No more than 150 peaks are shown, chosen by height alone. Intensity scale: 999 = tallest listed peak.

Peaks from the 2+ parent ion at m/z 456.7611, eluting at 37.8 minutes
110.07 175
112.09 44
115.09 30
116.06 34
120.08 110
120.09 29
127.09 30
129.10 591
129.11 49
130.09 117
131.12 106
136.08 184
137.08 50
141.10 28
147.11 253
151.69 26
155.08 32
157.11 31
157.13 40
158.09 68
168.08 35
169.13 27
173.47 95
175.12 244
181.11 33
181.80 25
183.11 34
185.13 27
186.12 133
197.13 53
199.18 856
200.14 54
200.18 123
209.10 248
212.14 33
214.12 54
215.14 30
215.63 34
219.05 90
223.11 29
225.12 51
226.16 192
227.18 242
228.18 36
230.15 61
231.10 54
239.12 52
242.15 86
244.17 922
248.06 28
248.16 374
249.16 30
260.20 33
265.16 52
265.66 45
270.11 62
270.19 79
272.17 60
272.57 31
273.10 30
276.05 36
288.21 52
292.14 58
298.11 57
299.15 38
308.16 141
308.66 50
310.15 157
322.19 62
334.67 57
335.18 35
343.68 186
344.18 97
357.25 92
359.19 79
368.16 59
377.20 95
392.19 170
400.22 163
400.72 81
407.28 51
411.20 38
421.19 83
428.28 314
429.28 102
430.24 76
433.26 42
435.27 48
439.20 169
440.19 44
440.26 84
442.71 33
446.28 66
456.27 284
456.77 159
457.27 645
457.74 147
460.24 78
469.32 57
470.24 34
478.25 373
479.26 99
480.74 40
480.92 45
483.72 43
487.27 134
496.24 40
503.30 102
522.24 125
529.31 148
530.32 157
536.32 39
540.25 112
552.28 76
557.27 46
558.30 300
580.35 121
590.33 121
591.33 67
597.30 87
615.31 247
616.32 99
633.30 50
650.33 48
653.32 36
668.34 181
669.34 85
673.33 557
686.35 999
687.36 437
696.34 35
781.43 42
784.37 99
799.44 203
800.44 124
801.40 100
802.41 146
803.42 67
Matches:
1. IIAHTETK (confidence 99%)
Calculated mass: 911.5076 Da
Precursor error: +0.0 ppm
Explained intensity: 45%
Cleavages seen: 7 of 7
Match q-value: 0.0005
From protein: Disco-interacting protein 2 homolog A (DIP2A, Q14689)
Location: 1371-1378
Protein's organism: Homo sapiens
Termini: one end was not made by the enzyme
Order not shown by the fragments: none
Annotation:
y1: 147.11
y2: 248.16
y3: 377.20
y4: 478.25
y5: 615.31
y5^2: 308.16
y6: 686.35
y6^2: 343.68
y7: 799.44
y7^2: 400.22
b2: 227.18
b4: 435.27
b5: 536.32
y1-H2O: 129.10
y1-NH3: 130.09
y2-H2O: 230.15
y3-H2O: 359.19
y4-H2O: 460.24
y5-H2O: 597.30
y5-H2O^2: 299.15
y6-H2O: 668.34
y6-H2O^2: 334.67
y7-H2O: 781.43
a2: 199.18
a4: 407.28
int AHT-H2O: 292.14
int AHT: 310.15
int IAH: 322.19
int HTE: 368.16
int AHTE: 439.20
H immonium: 110.07
a2 13C: 200.18
b2 13C: 228.18
y2 13C: 249.16
y5^2 13C: 308.66
y6-H2O^2 13C: 335.18
y6^2 13C: 344.18
y7^2 13C: 400.72
y4 13C: 479.26
y5 13C: 616.32
y6-H2O 13C: 669.34
y6 13C: 687.36
y7 13C: 800.44

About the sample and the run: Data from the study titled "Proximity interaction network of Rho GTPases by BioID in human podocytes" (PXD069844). The sample comes from Homo sapiens. The sample: material: immortalized podocytes, streptavidin pulldown; treatment: BioID bait Rac1; genotype: wild type. Digest: trypsin. Recorded on Orbitrap Fusion.